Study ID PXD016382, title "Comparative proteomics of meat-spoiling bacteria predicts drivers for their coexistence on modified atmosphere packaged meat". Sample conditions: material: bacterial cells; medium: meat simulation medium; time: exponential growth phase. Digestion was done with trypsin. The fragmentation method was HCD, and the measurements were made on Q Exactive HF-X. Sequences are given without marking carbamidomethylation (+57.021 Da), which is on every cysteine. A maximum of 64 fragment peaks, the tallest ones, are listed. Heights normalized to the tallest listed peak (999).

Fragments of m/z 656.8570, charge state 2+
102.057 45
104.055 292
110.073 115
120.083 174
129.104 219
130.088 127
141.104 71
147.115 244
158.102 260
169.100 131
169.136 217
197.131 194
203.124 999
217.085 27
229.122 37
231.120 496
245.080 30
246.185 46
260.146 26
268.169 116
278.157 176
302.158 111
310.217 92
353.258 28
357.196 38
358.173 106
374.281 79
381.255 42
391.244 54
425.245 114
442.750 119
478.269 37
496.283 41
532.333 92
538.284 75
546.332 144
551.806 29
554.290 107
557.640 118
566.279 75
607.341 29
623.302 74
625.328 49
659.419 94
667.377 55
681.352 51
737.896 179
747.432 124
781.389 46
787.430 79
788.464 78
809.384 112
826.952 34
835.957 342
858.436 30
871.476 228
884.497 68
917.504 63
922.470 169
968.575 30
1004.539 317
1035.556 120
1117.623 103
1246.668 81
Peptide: (-17.03)-QVFAHGWLLMK (99%)
Modified residues: cyclisation to pyroglutamate on the N-terminus | Chemical formula: C64H93N15O13S | Calculated monoisotopic mass: 1311.6798 Da | Precursor error: +15.0 ppm | Explained intensity: 31% | Bond coverage: 9 of 10 | Source protein: Methionine--tRNA ligase (metS, A0A1D2KGM5) | Residues: 298-308 | Taxon: Brochothrix thermosphacta
Peak labels:
104.055	imm. M
110.073	imm. H
120.083	imm. F
129.104	y1-H2O
130.088	y1-NH3
147.115	y1
260.146	y2-H2O
278.157	y2
357.196	internal GWL
391.244	y3
442.750	y7 2+
478.269	y8 2+
538.284	a5
551.806	y9 2+
566.279	b5
623.302	b6
747.432	y6
781.389	a7
809.384	b7
884.497	y7
922.470	b8
1035.556	b9